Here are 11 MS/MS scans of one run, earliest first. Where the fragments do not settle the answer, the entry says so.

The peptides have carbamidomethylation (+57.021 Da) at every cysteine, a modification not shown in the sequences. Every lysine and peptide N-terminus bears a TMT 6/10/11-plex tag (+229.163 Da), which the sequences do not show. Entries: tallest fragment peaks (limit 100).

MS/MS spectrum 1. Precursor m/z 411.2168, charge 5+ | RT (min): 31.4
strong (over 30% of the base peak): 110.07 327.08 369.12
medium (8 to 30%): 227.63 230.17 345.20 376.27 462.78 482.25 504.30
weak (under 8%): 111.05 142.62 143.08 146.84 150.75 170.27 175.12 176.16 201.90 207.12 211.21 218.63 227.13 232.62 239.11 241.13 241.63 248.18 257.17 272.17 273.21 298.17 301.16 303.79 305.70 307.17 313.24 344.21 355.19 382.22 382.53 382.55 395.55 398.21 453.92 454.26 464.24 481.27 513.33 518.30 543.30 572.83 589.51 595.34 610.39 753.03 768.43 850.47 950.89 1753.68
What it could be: unassigned
Observed mass: 2051.048 Da

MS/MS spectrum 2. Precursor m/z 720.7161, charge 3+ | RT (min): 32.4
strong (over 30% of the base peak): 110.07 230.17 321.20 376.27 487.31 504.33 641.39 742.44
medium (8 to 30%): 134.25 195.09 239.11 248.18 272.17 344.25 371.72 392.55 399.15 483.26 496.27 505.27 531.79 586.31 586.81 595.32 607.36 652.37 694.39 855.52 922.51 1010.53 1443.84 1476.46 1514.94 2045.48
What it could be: none found
Observed mass: 2159.126 Da

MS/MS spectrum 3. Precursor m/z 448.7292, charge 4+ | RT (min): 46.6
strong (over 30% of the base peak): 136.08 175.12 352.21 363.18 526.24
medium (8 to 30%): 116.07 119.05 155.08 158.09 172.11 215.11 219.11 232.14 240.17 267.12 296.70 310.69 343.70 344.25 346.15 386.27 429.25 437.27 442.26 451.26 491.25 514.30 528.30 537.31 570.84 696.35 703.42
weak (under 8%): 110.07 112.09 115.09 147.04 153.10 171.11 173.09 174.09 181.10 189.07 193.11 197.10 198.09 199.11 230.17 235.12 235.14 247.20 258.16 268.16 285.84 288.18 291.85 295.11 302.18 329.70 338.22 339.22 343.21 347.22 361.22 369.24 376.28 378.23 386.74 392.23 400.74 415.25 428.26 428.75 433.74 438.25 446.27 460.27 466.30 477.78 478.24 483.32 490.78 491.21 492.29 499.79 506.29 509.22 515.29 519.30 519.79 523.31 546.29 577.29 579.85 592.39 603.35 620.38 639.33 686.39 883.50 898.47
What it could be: unassigned
Observed mass: 1790.888 Da

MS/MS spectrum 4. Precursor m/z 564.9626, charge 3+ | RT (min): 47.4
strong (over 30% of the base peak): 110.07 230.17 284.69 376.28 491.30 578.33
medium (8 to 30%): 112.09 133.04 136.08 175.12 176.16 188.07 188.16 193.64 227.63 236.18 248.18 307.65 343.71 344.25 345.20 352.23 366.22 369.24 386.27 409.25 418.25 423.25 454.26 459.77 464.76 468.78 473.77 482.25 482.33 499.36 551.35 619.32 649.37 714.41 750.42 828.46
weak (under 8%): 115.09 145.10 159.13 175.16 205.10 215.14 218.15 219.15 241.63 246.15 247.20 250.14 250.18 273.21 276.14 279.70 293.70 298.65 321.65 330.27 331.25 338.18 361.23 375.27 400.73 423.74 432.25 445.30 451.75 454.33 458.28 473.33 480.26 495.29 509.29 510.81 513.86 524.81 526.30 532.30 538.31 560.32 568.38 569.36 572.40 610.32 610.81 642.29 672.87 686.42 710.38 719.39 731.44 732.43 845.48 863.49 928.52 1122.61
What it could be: not identified
Observed mass: 1691.866 Da

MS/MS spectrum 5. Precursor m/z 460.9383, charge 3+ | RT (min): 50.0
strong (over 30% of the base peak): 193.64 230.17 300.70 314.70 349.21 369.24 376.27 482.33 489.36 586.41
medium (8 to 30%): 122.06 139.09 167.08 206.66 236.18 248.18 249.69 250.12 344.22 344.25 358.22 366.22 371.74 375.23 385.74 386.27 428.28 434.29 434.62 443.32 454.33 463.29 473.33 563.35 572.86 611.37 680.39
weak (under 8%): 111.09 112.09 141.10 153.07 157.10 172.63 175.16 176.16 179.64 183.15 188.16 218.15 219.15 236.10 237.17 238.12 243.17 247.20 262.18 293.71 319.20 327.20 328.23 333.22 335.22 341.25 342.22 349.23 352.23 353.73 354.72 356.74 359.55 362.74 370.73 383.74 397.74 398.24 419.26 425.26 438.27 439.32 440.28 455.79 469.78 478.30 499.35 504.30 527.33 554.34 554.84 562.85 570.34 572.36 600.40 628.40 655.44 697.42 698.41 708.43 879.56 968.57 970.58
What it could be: {"RIES(+79.97)PLK": "70%"}
Observed mass: 1379.793 Da
Identified fragments: immonium R-NH3 at 112.09, b(1)++ at 193.64, intact tag at 230.17, y(3)++ at 293.71, b(3)++ at 314.70, b(4)-H3PO4++ at 349.21, y(1) at 376.27, b(1) at 386.27, b(5)-H3PO4++ at 397.74, prec-H3PO4+++ at 428.28, b(2)-NH3 at 482.33, y(2) at 489.36, b(2) at 499.35, y(3) at 586.41, a(3) at 600.40, b(3)-NH3 at 611.37, b(3) at 628.40, y(4)-H3PO4 at 655.44, b(4)-H3PO4 at 697.42

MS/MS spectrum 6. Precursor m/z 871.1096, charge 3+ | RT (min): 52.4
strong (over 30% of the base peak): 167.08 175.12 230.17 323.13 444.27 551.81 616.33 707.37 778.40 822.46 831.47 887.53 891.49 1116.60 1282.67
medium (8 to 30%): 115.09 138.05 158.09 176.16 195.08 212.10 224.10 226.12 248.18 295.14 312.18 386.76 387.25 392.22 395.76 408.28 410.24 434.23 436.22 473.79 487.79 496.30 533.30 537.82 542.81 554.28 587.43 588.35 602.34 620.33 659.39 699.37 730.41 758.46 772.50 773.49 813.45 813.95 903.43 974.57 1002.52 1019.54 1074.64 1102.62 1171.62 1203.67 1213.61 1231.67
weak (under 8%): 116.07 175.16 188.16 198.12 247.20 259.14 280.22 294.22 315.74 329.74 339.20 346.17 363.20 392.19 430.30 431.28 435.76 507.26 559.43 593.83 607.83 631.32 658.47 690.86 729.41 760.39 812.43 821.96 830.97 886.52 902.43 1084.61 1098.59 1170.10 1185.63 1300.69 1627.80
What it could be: none found
Observed mass: 2610.307 Da

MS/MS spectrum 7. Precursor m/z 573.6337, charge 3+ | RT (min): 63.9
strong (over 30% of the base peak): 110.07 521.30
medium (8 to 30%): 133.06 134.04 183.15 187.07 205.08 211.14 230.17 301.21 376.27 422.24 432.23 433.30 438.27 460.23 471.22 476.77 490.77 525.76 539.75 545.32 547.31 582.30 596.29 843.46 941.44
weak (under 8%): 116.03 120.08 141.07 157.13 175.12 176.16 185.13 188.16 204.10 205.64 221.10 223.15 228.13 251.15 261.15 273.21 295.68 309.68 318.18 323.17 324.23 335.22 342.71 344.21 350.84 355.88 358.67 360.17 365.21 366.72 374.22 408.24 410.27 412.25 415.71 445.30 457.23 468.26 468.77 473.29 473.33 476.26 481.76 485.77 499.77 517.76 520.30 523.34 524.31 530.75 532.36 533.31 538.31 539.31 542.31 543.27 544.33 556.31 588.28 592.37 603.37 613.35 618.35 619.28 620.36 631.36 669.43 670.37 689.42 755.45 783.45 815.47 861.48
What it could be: unknown
Observed mass: 1717.879 Da

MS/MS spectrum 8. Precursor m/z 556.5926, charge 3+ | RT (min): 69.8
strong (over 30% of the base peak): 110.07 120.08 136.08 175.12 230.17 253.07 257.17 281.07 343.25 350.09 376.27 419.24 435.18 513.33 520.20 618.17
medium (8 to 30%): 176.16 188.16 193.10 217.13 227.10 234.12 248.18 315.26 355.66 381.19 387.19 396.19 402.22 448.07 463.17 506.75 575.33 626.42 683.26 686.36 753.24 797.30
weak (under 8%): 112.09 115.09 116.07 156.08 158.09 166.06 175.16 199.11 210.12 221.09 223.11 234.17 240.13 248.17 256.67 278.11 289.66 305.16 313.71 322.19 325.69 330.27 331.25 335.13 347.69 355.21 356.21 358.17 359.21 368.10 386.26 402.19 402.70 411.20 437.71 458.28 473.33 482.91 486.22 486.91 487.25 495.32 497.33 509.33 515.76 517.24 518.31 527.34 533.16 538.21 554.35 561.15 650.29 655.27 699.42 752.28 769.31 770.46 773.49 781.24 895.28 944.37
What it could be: unassigned
Observed mass: 1666.756 Da

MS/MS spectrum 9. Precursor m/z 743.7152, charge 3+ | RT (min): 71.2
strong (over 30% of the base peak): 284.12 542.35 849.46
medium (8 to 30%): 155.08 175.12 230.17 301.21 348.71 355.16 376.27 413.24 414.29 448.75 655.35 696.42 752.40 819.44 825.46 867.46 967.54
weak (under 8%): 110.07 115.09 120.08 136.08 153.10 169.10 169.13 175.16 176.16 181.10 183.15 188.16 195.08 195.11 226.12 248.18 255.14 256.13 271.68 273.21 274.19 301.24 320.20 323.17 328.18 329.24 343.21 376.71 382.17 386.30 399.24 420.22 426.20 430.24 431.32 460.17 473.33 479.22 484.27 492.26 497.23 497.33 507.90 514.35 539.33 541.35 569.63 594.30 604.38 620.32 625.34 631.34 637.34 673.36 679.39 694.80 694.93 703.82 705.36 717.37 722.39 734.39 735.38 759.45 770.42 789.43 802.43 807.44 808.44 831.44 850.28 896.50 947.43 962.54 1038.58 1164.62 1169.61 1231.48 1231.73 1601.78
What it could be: unknown
Observed mass: 2228.124 Da

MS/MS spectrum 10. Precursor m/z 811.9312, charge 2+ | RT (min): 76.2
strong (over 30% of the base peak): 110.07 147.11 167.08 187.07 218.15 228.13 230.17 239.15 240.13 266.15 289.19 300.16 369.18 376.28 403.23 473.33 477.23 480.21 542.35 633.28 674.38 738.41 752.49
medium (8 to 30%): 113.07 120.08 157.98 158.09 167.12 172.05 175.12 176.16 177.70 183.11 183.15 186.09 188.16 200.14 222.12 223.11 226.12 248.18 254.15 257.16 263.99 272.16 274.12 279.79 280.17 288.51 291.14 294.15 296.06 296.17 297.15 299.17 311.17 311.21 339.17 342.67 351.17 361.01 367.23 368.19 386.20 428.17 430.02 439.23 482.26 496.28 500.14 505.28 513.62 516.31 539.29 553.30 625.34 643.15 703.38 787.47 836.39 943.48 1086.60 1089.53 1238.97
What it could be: unknown
Observed mass: 1621.848 Da

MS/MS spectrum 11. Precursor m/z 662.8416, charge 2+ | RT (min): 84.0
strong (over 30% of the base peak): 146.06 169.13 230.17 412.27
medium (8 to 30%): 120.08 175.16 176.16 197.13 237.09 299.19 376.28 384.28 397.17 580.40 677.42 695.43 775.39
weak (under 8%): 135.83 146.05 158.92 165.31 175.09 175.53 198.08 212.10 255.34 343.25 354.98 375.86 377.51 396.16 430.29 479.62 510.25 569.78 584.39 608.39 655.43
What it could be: no reliable match
Observed mass: 1323.669 Da

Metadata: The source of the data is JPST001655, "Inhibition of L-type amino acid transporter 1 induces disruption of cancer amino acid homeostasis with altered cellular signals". The sample under study is from Homo sapiens. Phosphoproteomics of three human biliary tract cancer cell lines treated briefly with the LAT1 inhibitor JPH203 versus untreated controls. Cells were treated for 15 or 30 minutes to find immediate phosphorylation signaling changes. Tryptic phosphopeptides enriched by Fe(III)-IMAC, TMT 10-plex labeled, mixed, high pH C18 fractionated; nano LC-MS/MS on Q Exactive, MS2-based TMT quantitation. Experimental condition: material: biliary tract cancer cells; strain: KKU-100; time: 30 min; extract: Fe(III)-IMAC phosphopeptide enrichment. Proteins were proteolysed with trypsin. The peptides were measured on Q Exactive.